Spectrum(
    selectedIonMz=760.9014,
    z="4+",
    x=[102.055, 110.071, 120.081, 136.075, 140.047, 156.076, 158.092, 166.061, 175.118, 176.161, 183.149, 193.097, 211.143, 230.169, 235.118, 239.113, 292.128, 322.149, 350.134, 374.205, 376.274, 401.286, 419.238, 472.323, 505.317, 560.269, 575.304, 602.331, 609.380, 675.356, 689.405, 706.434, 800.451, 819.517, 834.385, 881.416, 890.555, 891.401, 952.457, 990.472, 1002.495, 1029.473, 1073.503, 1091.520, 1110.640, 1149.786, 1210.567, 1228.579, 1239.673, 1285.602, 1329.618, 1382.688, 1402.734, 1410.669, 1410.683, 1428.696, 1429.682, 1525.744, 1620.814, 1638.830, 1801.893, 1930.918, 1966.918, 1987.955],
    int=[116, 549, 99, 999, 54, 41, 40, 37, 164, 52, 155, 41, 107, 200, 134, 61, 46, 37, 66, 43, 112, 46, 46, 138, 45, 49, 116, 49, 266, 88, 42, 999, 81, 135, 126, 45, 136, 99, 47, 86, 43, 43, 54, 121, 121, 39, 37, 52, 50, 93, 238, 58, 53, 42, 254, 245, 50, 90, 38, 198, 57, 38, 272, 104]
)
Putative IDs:
1. (tmt)-VMDSGDGVTHTVPIYEGYALPHAILR: tentative, 50%
2. (tmt)-VMDSGDGVTHTVPIYEGYALPHAIIR: tentative, 50%
The I/L forms fit the peaks equally well.
Observed mass: 3039.576 Da
Identified fragments, taking the likeliest candidate: 136.08 immonium Y, 706.43 y6, 110.07 immonium H, 609.38 y5, 1410.68 b12-H2O, 1428.70 b12, 1329.62 b11, 230.17 intact tag, 1638.83 b14, 175.12 y1, 183.15 int. PI-CO, 472.32 y4, 890.56 y8, 819.52 y7, 235.12 int. PH, 834.39 b6, 1091.52 b9, 1110.64 y10, 102.06 immonium E, 575.30 b3, 211.14 int. PI, 1987.96 b17, 891.40 b7, 1525.74 b13, 990.47 b8, 350.13 int. YEG, 239.11 int. TH, 1801.89 b15, 1073.50 b9-H2O, 1402.73 y12, 1228.58 b10, 1239.67 y11, 560.27 int. PIYEG, 419.24 int. ALPH, 292.13 int. GYA, 401.29 y3, 374.21 int. PIY, 689.41 y6-NH3, 158.09 y1-NH3, 1620.81 b14-H2O, 1930.92 b16, 1210.57 b10-H2O

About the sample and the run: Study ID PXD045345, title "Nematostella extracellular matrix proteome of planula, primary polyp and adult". Species sampled: Nematostella vectensis. Recorded for this sample: material: decellularized mesoglea (extracellular matrix). Proteins were digested with trypsin. These spectra were measured on Q Exactive.